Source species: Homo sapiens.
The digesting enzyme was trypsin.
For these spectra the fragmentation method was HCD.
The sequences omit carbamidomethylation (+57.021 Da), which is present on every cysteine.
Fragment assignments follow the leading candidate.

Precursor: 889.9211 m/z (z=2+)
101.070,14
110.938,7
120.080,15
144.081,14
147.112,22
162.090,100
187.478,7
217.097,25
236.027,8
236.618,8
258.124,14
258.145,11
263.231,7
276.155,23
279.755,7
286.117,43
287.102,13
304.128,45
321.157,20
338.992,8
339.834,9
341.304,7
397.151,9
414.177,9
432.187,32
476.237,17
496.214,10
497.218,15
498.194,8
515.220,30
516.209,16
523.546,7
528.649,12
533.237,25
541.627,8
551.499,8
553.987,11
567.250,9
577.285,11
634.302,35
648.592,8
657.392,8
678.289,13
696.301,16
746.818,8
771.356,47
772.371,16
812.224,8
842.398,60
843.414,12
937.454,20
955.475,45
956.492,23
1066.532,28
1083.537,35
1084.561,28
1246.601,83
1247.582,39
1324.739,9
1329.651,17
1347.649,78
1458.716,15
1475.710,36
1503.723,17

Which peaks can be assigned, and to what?
| m/z | ion |
|---|---|
| 147.112 | y(1) |
| 276.155 | y(2) |
| 476.237 | y(4) |
| 577.285 | y(5) |
| 634.302 | y(6) |
| 771.356 | y(7) |
| 842.398 | y(8) |
| 955.475 | y(9) |
| 1083.537 | y(10) |
| 1246.601 | y(11) |
| 1347.649 | y(12) |
| 1475.710 | y(13) |
| 304.128 | b(2) |
| 432.187 | b(3) |
| 533.237 | b(4) |
| 696.301 | b(5) |
| 937.454 | b(7) |
| 258.145 | y(2)-H2O |
| 1066.532 | y(10)-NH3 |
| 1329.651 | y(12)-H2O |
| 286.117 | b(2)-H2O |
| 287.102 | b(2)-NH3 |
| 414.177 | b(3)-H2O |
| 515.220 | b(4)-H2O |
| 516.209 | b(4)-NH3 |
| 678.289 | b(5)-H2O |
| 162.090 | a(1) |
| 101.070 | immonium Q |
| 120.080 | immonium F |

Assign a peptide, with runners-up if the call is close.
1) [Acetyl]-FNQTYQLAHGTAEEK, probability 0.99

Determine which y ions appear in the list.
y1, y2, y4, y5, y6, y7, y8, y9, y10, y11, y12 and y13.

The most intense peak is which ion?
m/z 162.090 = a(1); the first residue (F), charge 1+, minus CO.

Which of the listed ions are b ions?
b2, b3, b4, b5 and b7.

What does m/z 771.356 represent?
m/z 771.356 corresponds to y(7), i.e. the last 7 residues (HGTAEEK), charge 1+.